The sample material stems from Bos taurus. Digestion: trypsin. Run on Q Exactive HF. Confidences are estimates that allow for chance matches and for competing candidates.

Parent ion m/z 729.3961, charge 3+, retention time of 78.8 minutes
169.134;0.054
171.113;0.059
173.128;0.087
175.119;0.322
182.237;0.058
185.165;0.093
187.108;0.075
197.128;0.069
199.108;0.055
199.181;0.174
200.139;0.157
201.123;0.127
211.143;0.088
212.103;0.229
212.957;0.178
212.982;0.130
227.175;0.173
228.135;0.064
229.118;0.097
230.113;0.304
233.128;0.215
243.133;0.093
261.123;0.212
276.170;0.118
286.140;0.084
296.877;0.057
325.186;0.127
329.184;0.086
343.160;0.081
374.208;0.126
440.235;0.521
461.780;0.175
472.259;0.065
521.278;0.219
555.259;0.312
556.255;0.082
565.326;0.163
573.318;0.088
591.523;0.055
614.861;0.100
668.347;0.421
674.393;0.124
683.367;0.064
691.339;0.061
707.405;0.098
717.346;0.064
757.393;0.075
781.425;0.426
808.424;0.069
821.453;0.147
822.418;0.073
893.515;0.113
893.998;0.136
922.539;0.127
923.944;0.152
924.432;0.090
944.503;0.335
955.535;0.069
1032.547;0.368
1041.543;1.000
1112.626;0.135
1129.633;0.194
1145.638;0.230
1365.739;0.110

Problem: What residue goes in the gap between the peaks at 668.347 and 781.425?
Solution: The gap equals 113.078 and corresponds to leucine or isoleucine (L/I), which has a residue mass of 113.084.

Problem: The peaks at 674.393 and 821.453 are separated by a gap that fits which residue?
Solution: Gap: 147.060 | Match: phenylalanine (F) | Residue mass: 147.068

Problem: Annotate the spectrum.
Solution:
175.12  y(1)+
440.24  y(4)+
555.26  y(5)+
668.35  y(6)+
781.43  y(7)+
944.50  y(8)+
1041.54  y(9)+
521.28  y(9)++
1365.74  y(12)+
683.37  y(12)++
276.17  b(2)+
674.39  b(6)+
821.45  b(7)+
1032.55  b(9)+
1145.64  b(10)+
573.32  b(10)++
329.18  b(6)-NH3++
171.11  int(LG)
199.18  int(LI-CO)
200.14  int(NL-CO)
201.12  int(LD-CO)
211.14  int(LP)
212.10  int(PN)
227.18  int(LI)
228.14  int(NL)
229.12  int(LD)
233.13  int(PY-CO)
261.12  int(PY)
286.14  int(GLD)
325.19  int(PNL)
374.21  int(LPY)

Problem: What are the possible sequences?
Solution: FKLGLDFPNLPYLIDGAHR, 0.99

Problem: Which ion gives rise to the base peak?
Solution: The peak at m/z 1041.543 is assigned to y(9)+, which represents the last 9 residues (PYLIDGAHR), charge 1+.

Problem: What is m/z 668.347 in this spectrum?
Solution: The peak at m/z 668.347 belongs to y(6)+, i.e. the last 6 residues (IDGAHR), charge 1+.

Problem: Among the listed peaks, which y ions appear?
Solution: y1, y4, y5, y6, y7, y8, y9 and y12.